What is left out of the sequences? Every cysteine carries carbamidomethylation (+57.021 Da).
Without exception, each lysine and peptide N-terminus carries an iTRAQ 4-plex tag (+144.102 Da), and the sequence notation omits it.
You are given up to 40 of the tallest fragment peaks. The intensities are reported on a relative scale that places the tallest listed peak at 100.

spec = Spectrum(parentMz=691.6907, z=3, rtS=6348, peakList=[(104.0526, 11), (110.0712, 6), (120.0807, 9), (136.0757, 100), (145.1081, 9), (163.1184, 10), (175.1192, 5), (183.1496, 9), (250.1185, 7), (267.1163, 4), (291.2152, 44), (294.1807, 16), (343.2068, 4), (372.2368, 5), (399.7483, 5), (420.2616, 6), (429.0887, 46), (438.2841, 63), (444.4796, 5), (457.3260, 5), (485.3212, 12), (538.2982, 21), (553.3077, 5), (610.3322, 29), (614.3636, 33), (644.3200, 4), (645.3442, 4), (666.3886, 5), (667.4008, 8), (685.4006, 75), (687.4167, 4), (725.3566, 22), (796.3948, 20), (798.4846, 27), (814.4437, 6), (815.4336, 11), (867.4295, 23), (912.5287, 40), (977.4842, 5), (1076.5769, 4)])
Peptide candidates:
  LNLEAINYMAADGDFK (high, 99%)
Modifications: only the fixed ones
Theoretical neutral mass: 2072.0492 Da
Matched intensity: 73%
Bond coverage: 13 of 15
Protein's organism: Homo sapiens
Measured neutral mass: 2072.050 Da
Residues whose order the peaks leave open: L1-N2, Y8-M9
Fragment matches: [(136.0757, "immonium Y"), (685.4006, "b5"), (438.2841, "y2"), (291.2152, "y1"), (912.5287, "b7"), (614.3636, "b4"), (610.3322, "y4"), (798.4846, "b6"), (867.4295, "y7"), (725.3566, "y5"), (796.3948, "y6"), (485.3212, "b3"), (104.0526, "immonium M"), (120.0807, "immonium F"), (145.1081, "whole tag"), (553.3077, "y3"), (372.2368, "b2"), (457.3260, "a3")]

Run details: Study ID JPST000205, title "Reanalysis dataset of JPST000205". In terms of species, the sample is from Homo sapiens. The sample: strain: HCT116; material: cells; health: colorectal cancer; itraq mix: metastatic clone (116, 117) vs non-metastatic parent clone (114, 115). Proteins were proteolysed with trypsin. Run on LTQ Orbitrap Velos.